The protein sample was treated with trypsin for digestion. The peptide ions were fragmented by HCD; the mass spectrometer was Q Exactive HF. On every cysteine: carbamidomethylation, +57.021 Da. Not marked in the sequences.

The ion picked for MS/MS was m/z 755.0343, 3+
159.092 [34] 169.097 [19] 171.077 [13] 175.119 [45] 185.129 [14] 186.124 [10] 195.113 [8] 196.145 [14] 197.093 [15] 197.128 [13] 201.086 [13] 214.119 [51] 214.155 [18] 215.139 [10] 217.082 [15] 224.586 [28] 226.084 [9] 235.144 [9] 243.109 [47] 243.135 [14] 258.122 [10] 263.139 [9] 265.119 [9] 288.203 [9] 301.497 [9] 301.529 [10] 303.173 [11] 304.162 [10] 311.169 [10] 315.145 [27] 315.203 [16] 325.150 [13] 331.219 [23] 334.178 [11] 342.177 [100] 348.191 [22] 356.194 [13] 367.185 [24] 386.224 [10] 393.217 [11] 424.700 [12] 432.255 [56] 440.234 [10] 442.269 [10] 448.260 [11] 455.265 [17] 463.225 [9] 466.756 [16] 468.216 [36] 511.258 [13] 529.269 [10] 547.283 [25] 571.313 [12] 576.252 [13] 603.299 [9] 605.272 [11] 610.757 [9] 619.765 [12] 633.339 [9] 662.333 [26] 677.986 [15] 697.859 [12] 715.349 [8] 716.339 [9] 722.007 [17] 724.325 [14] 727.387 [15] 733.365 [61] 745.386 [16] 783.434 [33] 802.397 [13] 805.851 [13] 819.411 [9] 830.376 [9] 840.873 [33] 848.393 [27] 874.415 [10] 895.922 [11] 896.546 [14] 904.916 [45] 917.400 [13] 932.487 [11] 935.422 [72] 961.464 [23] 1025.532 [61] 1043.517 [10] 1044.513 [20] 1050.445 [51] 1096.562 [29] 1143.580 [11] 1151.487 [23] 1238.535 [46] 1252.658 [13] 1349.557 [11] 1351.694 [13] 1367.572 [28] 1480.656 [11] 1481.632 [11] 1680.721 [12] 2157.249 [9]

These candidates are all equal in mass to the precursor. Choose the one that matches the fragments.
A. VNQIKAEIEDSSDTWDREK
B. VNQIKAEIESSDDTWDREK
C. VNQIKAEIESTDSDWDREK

C. Matches among the b and y ions: 17 for A, 19 for B and 23 for C.

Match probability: 0.99
Annotated peaks: b3 (342.177), y7 (935.422), y5 (733.365), y3 (432.255), y8 (1050.445), b2 (214.119), NQ internal (243.109), y10 (1238.535), y15(2+) (904.916), y7(2+) (468.216), immonium W (159.092), b7 (783.434), y14(2+) (840.873), y11 (1367.572), y6 (848.393), y4 (547.283), y5(2+) (367.185), y16(2+) (961.464), y9 (1151.487), b4 (455.265), y18(3+) (722.007), b2-NH3 (197.093), ES internal (217.082), EI internal (243.135), y9(2+) (576.252), y7-H2O (917.400), b3-NH3 (325.150), NQI internal (356.194), AE internal (201.086), y10(2+) (619.765), y14 (1680.721), y6(2+) (424.700), y12 (1480.656), y15-H2O(2+) (895.922), y11-H2O (1349.557), y4-H2O (529.269), a2 (186.124), IKAE internal (442.269), EI-CO internal (215.139), y5-NH3 (716.339), y6-H2O (830.376), y10-H2O(2+) (610.757), y5-H2O (715.349)